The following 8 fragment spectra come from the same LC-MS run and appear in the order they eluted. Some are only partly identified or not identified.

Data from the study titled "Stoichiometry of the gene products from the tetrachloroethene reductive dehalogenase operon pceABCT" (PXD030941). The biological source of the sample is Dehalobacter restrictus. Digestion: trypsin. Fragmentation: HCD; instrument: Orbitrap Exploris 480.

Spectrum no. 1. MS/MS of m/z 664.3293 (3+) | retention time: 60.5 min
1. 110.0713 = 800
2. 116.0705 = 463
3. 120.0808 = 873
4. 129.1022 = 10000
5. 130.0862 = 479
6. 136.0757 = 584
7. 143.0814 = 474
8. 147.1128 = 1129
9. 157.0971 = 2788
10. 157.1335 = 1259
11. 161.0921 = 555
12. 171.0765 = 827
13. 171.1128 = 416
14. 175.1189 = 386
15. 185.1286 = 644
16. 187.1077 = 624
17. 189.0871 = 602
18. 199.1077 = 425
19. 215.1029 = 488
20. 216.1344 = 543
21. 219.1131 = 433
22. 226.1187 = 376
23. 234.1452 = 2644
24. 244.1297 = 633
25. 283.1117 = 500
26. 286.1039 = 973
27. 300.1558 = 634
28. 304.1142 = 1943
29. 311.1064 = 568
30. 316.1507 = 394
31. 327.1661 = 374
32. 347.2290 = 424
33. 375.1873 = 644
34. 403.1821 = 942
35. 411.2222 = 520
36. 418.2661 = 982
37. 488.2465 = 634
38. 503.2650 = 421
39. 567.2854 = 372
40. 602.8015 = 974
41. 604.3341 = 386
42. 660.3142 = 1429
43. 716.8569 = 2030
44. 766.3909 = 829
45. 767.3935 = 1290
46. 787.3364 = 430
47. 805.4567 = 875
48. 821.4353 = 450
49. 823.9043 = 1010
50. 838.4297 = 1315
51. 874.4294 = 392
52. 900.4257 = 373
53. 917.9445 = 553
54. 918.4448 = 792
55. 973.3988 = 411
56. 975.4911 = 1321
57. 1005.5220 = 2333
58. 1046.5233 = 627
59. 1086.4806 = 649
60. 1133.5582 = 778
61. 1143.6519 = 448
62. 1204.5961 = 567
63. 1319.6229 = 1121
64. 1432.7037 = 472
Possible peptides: no confident match
Precursor neutral mass: 1989.966 Da

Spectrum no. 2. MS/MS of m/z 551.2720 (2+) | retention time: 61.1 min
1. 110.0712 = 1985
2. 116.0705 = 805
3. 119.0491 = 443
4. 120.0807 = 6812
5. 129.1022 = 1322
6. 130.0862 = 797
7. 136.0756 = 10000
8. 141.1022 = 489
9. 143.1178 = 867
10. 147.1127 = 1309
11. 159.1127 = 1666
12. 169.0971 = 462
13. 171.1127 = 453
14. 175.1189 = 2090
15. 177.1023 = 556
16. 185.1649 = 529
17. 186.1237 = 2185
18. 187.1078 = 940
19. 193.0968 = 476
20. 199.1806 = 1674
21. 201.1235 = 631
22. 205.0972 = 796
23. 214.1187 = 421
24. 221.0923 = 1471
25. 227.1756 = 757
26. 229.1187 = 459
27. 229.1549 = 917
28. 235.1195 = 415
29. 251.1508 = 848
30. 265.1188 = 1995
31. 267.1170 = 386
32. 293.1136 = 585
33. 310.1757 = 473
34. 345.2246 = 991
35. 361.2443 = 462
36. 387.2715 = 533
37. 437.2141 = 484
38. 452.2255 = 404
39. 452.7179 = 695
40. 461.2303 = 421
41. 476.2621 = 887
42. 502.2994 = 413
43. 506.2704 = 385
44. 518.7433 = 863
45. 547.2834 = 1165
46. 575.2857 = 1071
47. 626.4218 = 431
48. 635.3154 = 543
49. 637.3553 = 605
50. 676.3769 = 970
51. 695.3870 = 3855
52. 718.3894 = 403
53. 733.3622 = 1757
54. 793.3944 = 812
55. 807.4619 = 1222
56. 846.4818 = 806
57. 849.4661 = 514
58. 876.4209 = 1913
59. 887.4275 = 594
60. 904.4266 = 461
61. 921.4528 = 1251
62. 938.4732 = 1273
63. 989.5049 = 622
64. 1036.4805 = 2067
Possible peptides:
* YGADPIRYF (0.55)
Precursor neutral mass: 1100.529 Da
Ions assigned: 120.0807 (Imm-F); 136.0756 (Imm-Y); 193.0968 (a2+); 221.0923 (b2+); 461.2303 (y8-NH3++); 695.3870 (y5+); 793.3944 (y6-NH3+); 921.4528 (y8-NH3+); 938.4732 (y8+)

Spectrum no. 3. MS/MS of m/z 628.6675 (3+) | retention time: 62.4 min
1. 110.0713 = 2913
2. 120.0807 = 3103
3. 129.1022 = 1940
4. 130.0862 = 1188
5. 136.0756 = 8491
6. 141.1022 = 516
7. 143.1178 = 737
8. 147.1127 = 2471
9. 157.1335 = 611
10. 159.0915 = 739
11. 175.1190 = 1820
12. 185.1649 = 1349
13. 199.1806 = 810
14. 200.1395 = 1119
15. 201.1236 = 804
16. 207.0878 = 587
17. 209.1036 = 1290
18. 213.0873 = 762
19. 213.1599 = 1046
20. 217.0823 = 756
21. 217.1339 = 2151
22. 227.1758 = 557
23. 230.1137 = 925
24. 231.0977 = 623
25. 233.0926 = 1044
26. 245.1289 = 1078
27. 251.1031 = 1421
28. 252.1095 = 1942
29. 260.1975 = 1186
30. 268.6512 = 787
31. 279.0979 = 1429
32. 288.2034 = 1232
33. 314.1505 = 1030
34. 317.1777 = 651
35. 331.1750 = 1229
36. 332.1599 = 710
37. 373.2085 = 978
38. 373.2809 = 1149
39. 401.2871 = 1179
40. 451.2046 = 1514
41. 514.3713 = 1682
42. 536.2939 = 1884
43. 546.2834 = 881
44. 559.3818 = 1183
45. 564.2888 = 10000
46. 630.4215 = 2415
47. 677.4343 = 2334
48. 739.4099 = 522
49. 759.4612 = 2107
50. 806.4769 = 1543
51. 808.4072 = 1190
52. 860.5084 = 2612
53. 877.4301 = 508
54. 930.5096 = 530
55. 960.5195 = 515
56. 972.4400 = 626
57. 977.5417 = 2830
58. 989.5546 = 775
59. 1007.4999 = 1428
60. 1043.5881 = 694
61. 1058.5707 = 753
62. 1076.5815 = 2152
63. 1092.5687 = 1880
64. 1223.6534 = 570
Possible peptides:
* AHGQGLPFSETEASVLLK (0.99)
Formula: C84H134N22O27; From protein: Arginine biosynthesis bifunctional protein ArgJ (argJ, A0A857DGR3); Organism: Dehalobacter restrictus; Precursor neutral mass: 1882.981 Da
Ions assigned: 110.0713 (Imm-H); 120.0807 (Imm-F); 129.1022 (y1-H2O+); 130.0862 (y1-NH3+); 147.1127 (y1+); 185.1649 (int VL-CO); 199.1806 (int LL-CO); 209.1036 (b2+); 213.0873 (int ET-H2O); 213.1599 (int VL); 217.0823 (int SE); 217.1339 (int PF-CO); 227.1758 (int LL); 231.0977 (int ET); 245.1289 (int PF); 260.1975 (y2+); 314.1505 (int PFS-H2O); 331.1750 (b7++); 332.1599 (int PFS); 373.2809 (y3+); 451.2046 (b5+); 536.2939 (a6+); 546.2834 (b6-H2O+); 559.3818 (y5+); 564.2888 (b6+); 630.4215 (y6+); 759.4612 (y7+); 808.4072 (b8+); 860.5084 (y8+); 877.4301 (b9-H2O+); 989.5546 (y9+); 1058.5707 (y10-H2O+); 1076.5815 (y10+); 1223.6534 (y11+)

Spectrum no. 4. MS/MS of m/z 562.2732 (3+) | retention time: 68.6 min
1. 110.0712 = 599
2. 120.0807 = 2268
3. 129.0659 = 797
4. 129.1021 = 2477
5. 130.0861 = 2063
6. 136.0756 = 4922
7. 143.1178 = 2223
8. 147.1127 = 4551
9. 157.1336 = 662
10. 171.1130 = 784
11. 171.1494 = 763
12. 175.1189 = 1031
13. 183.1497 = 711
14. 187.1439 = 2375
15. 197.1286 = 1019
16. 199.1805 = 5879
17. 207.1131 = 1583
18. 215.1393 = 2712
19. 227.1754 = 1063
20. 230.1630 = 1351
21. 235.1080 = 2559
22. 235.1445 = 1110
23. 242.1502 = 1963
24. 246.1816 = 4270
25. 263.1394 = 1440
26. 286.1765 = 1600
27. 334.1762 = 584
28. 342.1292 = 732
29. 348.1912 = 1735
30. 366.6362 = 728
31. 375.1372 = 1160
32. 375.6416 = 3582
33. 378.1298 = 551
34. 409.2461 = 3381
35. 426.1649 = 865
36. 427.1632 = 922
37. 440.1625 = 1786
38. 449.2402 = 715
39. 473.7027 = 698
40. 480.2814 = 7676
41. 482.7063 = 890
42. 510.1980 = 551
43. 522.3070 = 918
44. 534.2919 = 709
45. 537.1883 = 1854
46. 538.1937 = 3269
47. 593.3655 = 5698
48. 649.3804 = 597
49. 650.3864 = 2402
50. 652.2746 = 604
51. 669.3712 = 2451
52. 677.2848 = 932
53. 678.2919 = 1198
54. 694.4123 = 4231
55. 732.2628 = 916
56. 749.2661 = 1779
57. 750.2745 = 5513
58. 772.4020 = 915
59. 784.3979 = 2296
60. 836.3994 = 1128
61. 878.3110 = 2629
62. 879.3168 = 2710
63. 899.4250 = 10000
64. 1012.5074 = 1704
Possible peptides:
* AGIIEPDEITLAYVK with an iron(III) ion in place of three protons (+52.911 Da) (unlocalised) (0.90)
From protein: 3-isopropylmalate dehydratase large subunit (leuC, A0A857DJJ4); Organism: Dehalobacter restrictus; Precursor neutral mass: 1683.798 Da
Ions assigned: 129.0659 (b2+); 129.1021 (y1-H2O+); 130.0861 (y1-NH3+); 136.0756 (Imm-Y); 147.1127 (y1+); 242.1502 (b3+); 246.1816 (y2+); 286.1765 (int TLA); 334.1762 (int AYV); 342.1292 (int PDE); 348.1912 (int LAY); 409.2461 (y3+); 449.2402 (int TLAY); 480.2814 (y4+); 537.1883 (b5+); 593.3655 (y5+); 694.4123 (y6+); 749.2661 (b7+); 878.3110 (b8+); 879.3168 (b8+ 13C)

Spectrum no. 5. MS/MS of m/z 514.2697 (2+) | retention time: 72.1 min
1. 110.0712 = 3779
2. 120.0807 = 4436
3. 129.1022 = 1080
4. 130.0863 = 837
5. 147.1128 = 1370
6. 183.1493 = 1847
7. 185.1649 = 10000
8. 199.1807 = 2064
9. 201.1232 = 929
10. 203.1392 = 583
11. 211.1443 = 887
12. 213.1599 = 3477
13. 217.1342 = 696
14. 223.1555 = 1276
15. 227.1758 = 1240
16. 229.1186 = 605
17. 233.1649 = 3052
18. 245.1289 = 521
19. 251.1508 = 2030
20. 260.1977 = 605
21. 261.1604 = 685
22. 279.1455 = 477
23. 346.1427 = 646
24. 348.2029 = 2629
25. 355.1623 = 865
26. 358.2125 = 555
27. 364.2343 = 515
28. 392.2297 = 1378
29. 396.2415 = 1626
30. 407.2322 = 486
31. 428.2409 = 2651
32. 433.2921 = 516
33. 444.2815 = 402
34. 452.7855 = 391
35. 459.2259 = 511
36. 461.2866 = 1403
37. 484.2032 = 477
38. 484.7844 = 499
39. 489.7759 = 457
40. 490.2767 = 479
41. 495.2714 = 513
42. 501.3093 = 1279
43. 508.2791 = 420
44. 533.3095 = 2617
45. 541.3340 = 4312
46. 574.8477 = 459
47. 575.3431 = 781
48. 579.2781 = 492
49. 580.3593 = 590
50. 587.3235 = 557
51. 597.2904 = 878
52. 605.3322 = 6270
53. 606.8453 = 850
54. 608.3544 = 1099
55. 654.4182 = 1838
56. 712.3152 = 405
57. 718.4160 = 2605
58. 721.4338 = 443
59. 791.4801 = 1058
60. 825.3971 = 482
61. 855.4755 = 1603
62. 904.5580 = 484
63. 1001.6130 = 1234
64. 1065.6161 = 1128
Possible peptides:
* GPAEELLDLA (0.70)
Precursor neutral mass: 1026.525 Da
Ions assigned: 203.1392 (y2+); 355.1623 (b4+); 484.2032 (b5+); 579.2781 (b6-H2O+); 597.2904 (b6+); 825.3971 (b8+)

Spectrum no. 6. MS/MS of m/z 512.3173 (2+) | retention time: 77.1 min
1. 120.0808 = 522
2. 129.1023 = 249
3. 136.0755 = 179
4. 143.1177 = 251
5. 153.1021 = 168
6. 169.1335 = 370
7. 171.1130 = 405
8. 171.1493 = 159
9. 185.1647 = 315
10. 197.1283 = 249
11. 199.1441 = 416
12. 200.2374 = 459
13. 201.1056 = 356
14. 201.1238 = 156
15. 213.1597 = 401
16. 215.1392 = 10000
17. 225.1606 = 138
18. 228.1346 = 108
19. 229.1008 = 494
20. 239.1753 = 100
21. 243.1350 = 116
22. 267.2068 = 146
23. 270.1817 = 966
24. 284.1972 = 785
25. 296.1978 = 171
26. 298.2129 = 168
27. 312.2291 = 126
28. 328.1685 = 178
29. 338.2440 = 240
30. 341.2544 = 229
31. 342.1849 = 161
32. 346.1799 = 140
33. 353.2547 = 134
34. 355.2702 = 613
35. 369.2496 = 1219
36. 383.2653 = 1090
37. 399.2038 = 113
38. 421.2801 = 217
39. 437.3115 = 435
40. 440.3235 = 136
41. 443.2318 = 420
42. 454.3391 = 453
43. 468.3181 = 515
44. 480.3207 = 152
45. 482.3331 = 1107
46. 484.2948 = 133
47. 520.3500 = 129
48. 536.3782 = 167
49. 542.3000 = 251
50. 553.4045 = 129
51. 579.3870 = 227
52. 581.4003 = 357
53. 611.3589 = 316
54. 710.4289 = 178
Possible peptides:
* LGIVVVPMPV (0.99)
Formula: C49H86N10O11S; From protein: DegV family EDD domain-containing protein (GQ588_07620, A0A857DGR9); Organism: Dehalobacter restrictus; Precursor neutral mass: 1022.620 Da
Ions assigned: 143.1177 (a2+); 153.1021 (b2-H2O+); 171.1130 (b2+); 171.1493 (int VV-CO); 185.1647 (int IV-CO); 197.1283 (y2-H2O+); 199.1441 (int VV); 201.1056 (int PM-CO); 213.1597 (int IV); 215.1392 (y2+); 229.1008 (int PM); 270.1817 (int GIV); 284.1972 (b3+); 296.1978 (int VVP); 298.2129 (int VVV); 312.2291 (int IVV); 328.1685 (y3-H2O+); 346.1799 (y3+); 355.2702 (a4+); 369.2496 (int GIVV); 383.2653 (b4+); 443.2318 (y4+); 454.3391 (a5+); 482.3331 (b5+); 542.3000 (y5+); 553.4045 (a6+); 581.4003 (b6+)

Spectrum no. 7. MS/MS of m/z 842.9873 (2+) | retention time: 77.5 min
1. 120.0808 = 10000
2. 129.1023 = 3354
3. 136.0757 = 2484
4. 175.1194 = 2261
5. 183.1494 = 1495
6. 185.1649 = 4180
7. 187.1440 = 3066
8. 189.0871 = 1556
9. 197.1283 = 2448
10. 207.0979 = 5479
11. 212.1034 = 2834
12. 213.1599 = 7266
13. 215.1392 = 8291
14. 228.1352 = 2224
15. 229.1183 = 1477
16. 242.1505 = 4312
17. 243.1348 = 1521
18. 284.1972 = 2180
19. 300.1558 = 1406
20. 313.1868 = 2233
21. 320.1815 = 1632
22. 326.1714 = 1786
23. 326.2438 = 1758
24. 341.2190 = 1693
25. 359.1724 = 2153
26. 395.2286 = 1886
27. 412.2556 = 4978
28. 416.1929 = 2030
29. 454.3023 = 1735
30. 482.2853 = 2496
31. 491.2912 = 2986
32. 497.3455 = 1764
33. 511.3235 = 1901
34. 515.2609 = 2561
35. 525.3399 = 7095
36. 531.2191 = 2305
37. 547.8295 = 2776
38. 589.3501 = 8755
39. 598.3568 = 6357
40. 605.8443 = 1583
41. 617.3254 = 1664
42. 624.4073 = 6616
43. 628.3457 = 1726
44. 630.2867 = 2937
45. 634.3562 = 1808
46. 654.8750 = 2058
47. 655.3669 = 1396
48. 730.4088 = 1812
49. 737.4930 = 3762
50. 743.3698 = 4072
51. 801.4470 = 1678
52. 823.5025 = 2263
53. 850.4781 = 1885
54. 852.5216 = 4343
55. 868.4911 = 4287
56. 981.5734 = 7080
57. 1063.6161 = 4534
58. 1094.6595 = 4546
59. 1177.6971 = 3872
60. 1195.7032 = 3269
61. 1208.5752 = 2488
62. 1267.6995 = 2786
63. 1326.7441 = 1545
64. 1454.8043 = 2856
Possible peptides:
* ATLRPDLTILTMAGVL (0.85)
Formula: C75H133N19O22S; From protein: CBS domain-containing protein (GQ588_03360, A0A857DGV8); Organism: Dehalobacter restrictus; Precursor neutral mass: 1683.960 Da
Ions assigned: 213.1599 (y2-H2O+); 228.1352 (int AGV); 326.1714 (int PDL); 341.2190 (y4-H2O+); 359.1724 (int MAGV); 482.2853 (b9-H2O++); 491.2912 (b9++); 547.8295 (b10++); 589.3501 (b11-H2O++); 598.3568 (b11++); 654.8750 (b12-H2O++); 655.3669 (b12-NH3++); 850.4781 (b8-H2O+); 868.4911 (b8+); 981.5734 (b9+); 1094.6595 (b10+); 1177.6971 (b11-H2O+); 1195.7032 (b11+); 1326.7441 (b12+); 1454.8043 (b14+)

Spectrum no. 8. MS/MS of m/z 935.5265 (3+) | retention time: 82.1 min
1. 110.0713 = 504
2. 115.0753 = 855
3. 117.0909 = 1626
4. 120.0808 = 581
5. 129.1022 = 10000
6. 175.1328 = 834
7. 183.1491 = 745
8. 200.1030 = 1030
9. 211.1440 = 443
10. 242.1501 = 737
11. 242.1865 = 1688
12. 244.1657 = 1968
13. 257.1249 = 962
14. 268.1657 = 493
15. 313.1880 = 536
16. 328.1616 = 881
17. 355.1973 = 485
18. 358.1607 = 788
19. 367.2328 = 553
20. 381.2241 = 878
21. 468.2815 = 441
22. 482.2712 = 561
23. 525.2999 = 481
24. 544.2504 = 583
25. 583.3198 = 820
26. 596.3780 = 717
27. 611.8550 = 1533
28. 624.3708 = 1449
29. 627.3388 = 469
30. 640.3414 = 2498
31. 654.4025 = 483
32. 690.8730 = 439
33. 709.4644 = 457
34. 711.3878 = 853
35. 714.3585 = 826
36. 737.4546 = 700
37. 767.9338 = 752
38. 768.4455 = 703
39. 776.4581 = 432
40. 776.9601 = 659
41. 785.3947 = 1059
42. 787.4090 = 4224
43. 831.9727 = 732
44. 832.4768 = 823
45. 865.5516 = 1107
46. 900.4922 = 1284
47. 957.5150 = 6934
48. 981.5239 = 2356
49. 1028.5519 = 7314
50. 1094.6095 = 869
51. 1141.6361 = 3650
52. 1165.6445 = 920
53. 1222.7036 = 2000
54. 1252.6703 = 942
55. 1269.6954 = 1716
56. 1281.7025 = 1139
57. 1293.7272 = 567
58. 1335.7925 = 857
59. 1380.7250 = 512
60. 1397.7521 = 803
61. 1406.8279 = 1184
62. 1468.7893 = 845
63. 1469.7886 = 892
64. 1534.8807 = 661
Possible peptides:
* IKPLGSLGVLEDIAQQLAGIFGTTHPK isolated at M+1 (0.99)
Formula: C128H211N33O37; From protein: Nicotinate-nucleotide--dimethylbenzimidazole phosphoribosyltransferase (cobT, A0A857DIK5); Organism: Dehalobacter restrictus; Precursor neutral mass: 2803.558 Da (M+1 peak)
Ions assigned: 110.0713 (Imm-H); 120.0808 (Imm-F); 129.1022 (y1-H2O+); 183.1491 (int PL-CO); 200.1030 (int AQ); 211.1440 (int PL); 242.1501 (int QL); 242.1865 (b2+); 244.1657 (y2+); 257.1249 (int QQ); 268.1657 (int PLG); 313.1880 (int IAQ); 328.1616 (int AQQ); 355.1973 (int PLGS); 358.1607 (int LED); 381.2241 (y3+); 468.2815 (int PLGSL); 482.2712 (y4+); 525.2999 (int PLGSLG); 583.3198 (y5+); 596.3780 (b6+); 611.8550 (b12++); 640.3414 (y6+); 690.8730 (y13-NH3++); 709.4644 (b7+); 787.4090 (y7+); 831.9727 (b16++); 832.4768 (b16++ 13C); 865.5516 (b9+); 900.4922 (y8+); 957.5150 (y9+); 1028.5519 (y10+); 1141.6361 (y11+); 1222.7036 (b12+); 1252.6703 (y12-NH3+); 1269.6954 (y12+); 1281.7025 (y25++); 1335.7925 (b13+); 1380.7250 (y13-NH3+); 1397.7521 (y13+); 1406.8279 (b14+); 1468.7893 (y14+); 1469.7886 (y14+ 13C); 1534.8807 (b15+)